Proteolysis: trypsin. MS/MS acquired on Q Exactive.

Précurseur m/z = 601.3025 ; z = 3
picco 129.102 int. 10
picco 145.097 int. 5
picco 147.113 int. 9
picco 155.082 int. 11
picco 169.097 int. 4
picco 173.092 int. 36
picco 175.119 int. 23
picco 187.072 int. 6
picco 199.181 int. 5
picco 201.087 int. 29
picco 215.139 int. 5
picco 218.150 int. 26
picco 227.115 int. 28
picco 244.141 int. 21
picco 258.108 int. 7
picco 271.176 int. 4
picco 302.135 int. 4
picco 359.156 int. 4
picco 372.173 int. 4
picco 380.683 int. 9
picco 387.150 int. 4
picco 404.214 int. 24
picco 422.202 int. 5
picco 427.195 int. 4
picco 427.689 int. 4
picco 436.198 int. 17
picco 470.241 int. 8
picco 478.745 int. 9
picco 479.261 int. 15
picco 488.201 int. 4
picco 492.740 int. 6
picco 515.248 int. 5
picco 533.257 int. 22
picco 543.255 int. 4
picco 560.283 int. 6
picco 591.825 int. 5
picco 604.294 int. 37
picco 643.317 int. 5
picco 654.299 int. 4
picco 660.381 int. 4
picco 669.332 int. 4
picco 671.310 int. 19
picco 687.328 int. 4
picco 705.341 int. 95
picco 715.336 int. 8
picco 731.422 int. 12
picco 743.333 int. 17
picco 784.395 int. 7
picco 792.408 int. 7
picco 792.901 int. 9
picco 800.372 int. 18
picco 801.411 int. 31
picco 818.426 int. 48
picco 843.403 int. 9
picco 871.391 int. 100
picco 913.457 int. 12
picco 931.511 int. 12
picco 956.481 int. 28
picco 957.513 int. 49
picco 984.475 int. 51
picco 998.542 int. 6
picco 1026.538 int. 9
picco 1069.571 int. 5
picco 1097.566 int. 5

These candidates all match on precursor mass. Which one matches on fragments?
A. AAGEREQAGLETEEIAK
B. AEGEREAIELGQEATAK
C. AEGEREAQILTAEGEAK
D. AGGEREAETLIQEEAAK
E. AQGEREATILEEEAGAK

C, peptide AEGEREAQILTAEGEAK. Per candidate, the matched b and y ions number 2 for A, 9 for B, 20 for C, 4 for D and 9 for E.

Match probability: 0.99
What each peak is: {"b8": 871.391, "y7": 705.341, "b9": 984.475, "y8": 818.426, "y6": 604.294, "a2": 173.092, "y15++": 801.411, "b2": 201.087, "a9": 956.481, "y2": 218.150, "y4": 404.214, "y5": 533.257, "b8++": 436.198, "b7": 743.333, "y9": 931.511, "y1-H2O": 129.102, "y15-NH3++": 792.901, "y1": 147.113, "a7": 715.336, "y15-H2O++": 792.408, "b3": 258.108, "b9++": 492.740, "EG internal": 187.072, "y5-H2O": 515.248, "b10": 1097.566, "LT internal": 215.139, "a10": 1069.571, "y7-H2O": 687.328, "b5": 543.255, "b8-H2O++": 427.195, "b4": 387.150, "a4": 359.156, "b7++": 372.173, "TAE internal": 302.135, "b8-NH3++": 427.689}
Probable co-eluting peptide: SRPEAGAMLLR (2+), giving y1 175.119, b2 244.141, b7 669.332, y7 731.422, b8 800.372, b9 913.457, y9 957.513, b10 1026.538